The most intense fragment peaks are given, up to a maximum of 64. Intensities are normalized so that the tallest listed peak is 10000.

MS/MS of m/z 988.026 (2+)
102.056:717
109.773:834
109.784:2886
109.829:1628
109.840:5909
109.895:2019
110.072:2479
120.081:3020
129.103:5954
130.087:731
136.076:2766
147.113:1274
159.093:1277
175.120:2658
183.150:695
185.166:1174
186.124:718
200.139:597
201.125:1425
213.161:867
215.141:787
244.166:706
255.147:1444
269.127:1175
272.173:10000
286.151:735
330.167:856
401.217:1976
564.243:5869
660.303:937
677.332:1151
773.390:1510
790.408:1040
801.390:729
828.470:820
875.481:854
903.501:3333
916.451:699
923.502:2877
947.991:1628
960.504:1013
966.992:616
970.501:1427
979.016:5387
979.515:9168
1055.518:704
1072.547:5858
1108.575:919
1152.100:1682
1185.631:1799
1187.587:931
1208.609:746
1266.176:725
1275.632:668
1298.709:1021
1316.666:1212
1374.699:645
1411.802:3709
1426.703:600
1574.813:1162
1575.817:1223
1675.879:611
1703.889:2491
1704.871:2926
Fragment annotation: y1 = 175.120, y2 = 272.173, y3 = 401.217, y9 = 1072.547, y11 = 1298.709, y12 = 1411.802, y15++ = 923.502, b2 = 286.151, b4 = 564.243, b5 = 677.332, b6 = 790.408, b7 = 903.501, b10 = 1185.631, b13 = 1574.813, b14 = 1703.889, y2-NH3 = 255.147, y9-NH3 = 1055.518, b2-NH3 = 269.127, b5-NH3 = 660.303, b6-NH3 = 773.390, a1 = 102.056, a14 = 1675.879, prec-H2O++ = 979.016, prec-NH3++ = 979.515, Imm-F = 120.081, Imm-Y = 136.076, b13 isotope = 1575.817
Putative IDs: {"ERYDLLIPNAFLEEPR": "very high, 99%"}
Modified residues: none; Calculated mass: 1974.0211 Da; Bonds covered: 10 of 15; Residues whose order the peaks leave open: Y3-D4, P8-A10, F11-E13

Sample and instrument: Organisms in this study: Nitratidesulfovibrio vulgaris str. Hildenborough and Methanococcus maripaludis S2. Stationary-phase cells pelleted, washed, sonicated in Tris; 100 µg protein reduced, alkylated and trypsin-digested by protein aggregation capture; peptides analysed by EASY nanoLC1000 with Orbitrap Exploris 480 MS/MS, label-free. For digestion, trypsin was used. The instrument was Orbitrap Exploris 480, and the fragmentation method was HCD.